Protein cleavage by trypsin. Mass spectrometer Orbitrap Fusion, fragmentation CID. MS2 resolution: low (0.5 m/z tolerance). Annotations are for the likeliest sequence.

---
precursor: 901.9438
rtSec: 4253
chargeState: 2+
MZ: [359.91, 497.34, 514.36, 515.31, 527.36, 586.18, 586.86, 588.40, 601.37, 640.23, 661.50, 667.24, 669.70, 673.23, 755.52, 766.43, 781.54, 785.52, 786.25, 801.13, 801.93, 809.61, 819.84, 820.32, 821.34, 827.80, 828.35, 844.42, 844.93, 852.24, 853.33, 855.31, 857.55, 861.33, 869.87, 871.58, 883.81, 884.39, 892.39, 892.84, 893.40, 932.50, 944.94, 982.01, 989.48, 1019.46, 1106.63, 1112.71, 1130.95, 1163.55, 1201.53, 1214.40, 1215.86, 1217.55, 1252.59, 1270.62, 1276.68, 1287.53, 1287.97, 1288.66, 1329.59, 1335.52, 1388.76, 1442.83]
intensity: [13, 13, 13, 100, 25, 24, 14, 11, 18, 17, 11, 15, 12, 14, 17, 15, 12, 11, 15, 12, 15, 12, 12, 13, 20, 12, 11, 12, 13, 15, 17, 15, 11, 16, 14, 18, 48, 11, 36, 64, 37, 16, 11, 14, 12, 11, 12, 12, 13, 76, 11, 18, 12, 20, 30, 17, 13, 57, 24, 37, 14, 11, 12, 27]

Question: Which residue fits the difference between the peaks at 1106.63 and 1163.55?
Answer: Between the peaks lies a gap of 56.92, matching glycine (G), for which the residue mass is 57.02.

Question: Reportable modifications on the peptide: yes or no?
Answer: No modifications to list.

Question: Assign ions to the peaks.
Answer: 515.31 y5, 586.18 y6, 673.23 y7, 861.33 y9, 932.50 y10, 1019.46 y11, 1106.63 y12, 1163.55 y13, 1276.68 y14, 527.36 b6, 640.23 b7, 871.58 b10, 1217.55 b14, 497.34 y5-H2O, 844.42 y9-NH3, 766.43 b9-H2O, 853.33 b10-H2O, 1112.71 b13-H2O, 1270.62 b15-H2O, 892.84 p-H2O^2

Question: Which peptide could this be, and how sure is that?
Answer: VDLAGAIGSSATSSAPEGGR
Confidence in the match: 0.99

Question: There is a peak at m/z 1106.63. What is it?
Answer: The m/z 1106.63 peak is y12, meaning the last 12 residues (SSATSSAPEGGR), charge 1+.

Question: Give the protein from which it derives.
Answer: RRM domain-containing protein (AB1Y20_015026, A0AB34JX81), residues 192 to 211.

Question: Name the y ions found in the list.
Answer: y5, y6, y7, y9, y10, y11, y12, y13 and y14.

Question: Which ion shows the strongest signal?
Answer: The peak at m/z 515.31 is the ion y5, which here means the last 5 residues (PEGGR), charge 1+.